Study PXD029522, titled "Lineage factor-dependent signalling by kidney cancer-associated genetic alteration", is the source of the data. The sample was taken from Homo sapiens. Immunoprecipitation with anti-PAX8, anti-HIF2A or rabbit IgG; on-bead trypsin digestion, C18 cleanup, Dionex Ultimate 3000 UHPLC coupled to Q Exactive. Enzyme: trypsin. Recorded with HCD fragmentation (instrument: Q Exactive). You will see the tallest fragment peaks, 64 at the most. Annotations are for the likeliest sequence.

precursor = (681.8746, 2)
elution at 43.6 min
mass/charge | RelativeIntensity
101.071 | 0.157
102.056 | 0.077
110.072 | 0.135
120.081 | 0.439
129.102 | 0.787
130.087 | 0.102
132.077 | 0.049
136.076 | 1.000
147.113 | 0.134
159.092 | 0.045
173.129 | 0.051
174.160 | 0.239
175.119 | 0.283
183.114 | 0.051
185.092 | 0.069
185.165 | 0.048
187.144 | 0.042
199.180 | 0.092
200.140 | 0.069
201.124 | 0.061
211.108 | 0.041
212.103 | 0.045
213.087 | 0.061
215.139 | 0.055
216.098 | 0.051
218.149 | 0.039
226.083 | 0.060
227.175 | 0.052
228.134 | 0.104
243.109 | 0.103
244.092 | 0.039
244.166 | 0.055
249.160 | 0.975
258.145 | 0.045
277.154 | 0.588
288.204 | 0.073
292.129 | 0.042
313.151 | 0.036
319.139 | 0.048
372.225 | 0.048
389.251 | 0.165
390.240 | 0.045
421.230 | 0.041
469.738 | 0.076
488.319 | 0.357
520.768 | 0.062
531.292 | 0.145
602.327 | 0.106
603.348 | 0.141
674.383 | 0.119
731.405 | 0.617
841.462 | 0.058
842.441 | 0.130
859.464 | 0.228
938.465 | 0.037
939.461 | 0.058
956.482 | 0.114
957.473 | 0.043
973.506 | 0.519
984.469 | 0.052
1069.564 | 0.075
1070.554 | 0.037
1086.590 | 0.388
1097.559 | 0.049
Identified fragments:
y1: 175.119
y2: 288.204
y3: 389.251
y4: 488.319
y5: 603.348
y6: 674.383
y7: 731.405
y8: 859.464
y9: 973.506
y10: 1086.590
b2: 277.154
b3: 390.240
y8-NH3: 842.441
y8-H2O²⁺: 421.230
y10-NH3: 1069.564
b3-H2O: 372.225
b9-H2O: 956.482
b9-NH3: 957.473
a2: 249.160
int VT-CO: 173.129
int VT-H2O: 183.114
int TL-CO: 187.144
int LL-CO: 199.180
int LN-CO: 200.140
int VT: 201.124
int TL: 215.139
int LL: 227.175
int LN: 228.134
int NQ: 243.109
int GAD: 244.092
immonium Q: 101.071
immonium Y: 136.076
Proposed sequence: YLLNQGADVTLR
ID confidence: 0.99
Theoretical neutral mass: 1361.7303 Da; Error: +3.2 ppm; Cleavages seen: 10 of 11; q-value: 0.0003; Protein: Ankyrin repeat and SAM domain-containing protein 6 (ANKS6, Q68DC2); Protein's organism: Homo sapiens; Precursor neutral mass: 1361.735 Da; Residues the ladder does not order: Y1-L2